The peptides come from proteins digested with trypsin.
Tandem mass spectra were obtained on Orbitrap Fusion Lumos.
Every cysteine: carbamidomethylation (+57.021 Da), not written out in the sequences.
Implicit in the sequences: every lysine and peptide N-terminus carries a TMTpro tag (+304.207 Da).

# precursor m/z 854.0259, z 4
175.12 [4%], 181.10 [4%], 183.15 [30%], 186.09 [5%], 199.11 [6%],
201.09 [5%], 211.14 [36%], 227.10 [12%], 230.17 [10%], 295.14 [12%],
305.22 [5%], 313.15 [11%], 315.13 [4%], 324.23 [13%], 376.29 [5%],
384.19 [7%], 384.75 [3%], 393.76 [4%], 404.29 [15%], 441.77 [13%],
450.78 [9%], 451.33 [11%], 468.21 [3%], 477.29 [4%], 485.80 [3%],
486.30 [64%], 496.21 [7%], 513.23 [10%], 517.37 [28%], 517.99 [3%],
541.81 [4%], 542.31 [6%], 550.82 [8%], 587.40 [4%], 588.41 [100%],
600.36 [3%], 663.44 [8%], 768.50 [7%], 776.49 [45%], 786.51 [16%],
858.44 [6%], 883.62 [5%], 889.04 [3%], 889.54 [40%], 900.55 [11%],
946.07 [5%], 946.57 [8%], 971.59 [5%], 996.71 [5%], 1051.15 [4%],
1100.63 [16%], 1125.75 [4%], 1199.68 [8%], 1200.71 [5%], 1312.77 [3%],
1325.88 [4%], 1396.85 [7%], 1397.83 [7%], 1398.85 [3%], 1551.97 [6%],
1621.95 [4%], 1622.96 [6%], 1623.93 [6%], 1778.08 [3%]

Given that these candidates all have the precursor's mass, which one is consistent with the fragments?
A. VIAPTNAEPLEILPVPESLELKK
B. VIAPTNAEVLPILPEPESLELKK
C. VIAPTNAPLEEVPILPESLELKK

Chosen: B (VIAPTNAEVLPILPEPESLELKK). Per candidate, the matched b and y ions number 16 for A, 22 for B and 15 for C.

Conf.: 90%
Fragment ions: 588.41 b3, 776.49 y8++, 889.54 y10++, 211.14 internal-LP, 183.15 internal-LP-CO, 517.37 b2, 1100.63 b8, 786.51 b5, 404.29 b1, 324.23 internal-LPI, 227.10 internal-PE, 295.14 internal-PTN-H2O, 313.15 internal-PTN, 451.33 y1, 900.55 b6, 513.23 internal-PTNAE, 1199.68 b9, 946.57 y11++ iso1, 663.44 y6++, 768.50 b5-H2O, 384.19 internal-APTN, 199.11 internal-PT, 1551.97 y8, 946.07 y11++, 971.59 b7, 201.09 internal-AE, 883.62 y2, 305.22 intact tag, 186.09 internal-NA, 996.71 y3, 376.29 a1, 1051.15 y13++, 1125.75 y4, 181.10 internal-PT-H2O, 1325.88 y6, 315.13 internal-NAE, 1778.08 y10, 517.99 y8+++, 1312.77 b10